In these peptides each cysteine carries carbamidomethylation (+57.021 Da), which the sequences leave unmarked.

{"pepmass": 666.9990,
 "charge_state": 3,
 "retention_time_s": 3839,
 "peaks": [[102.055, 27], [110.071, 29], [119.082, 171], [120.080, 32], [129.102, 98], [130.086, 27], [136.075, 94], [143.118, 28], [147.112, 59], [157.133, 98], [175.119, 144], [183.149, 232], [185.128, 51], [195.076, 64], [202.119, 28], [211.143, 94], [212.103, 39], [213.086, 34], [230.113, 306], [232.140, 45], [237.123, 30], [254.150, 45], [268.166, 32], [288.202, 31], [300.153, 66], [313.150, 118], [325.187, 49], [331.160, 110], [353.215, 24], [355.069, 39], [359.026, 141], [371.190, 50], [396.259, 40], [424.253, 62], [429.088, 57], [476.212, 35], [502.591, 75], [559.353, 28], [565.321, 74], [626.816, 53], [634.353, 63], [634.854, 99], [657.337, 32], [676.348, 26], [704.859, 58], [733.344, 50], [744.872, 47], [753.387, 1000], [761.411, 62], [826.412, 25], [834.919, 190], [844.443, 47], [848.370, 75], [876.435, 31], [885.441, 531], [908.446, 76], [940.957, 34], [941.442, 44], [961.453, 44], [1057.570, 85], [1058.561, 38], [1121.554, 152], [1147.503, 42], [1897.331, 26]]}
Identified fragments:
immonium E: 102.055
immonium Y: 136.075
y(1): 175.119
a(2): 202.119
b(2)-H2O: 212.103
b(2)-NH3: 213.086
b(2): 230.113
PGV internal: 254.150
AEV internal: 300.153
b(3)-H2O: 313.150
b(3): 331.160
PGVV internal: 353.215
b(4)-H2O: 476.212
y(4): 565.321
y(11)(2+): 626.816
y(12)(2+): 676.348
y(13)(2+): 704.859
y(14)-NH3(2+): 744.872
y(14)(2+): 753.387
y(15)-NH3(2+): 826.412
y(15)(2+): 834.919
y(16)-H2O(2+): 876.435
y(16)(2+): 885.441
y(17)-NH3(2+): 940.957
Rank 1: TQTYPGVVSSAEVDAYRR (prob. 0.99)
PTMs: none; Formula: C86H135N25O30; Calculated mass: 1997.9807 Da; Matched intensity: 55%; Bonds covered: 8 of 17; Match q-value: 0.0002; Neutral mass: 1997.975 Da

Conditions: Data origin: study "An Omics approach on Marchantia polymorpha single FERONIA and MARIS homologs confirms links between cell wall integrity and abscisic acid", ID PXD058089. In terms of species, the sample is from Marchantia polymorpha. Experimental condition: run type: fraction series; material: thallus with rhizoids; pooled conditions: Tak-1, Tak-2, Mpfer-1, Mpmri-1; extract: strong cation exchange fractionation; fraction: SCX fraction 7. Protein digestion was performed with trypsin. The fragmentation method was HCD, and the measurements were made on Q Exactive Plus.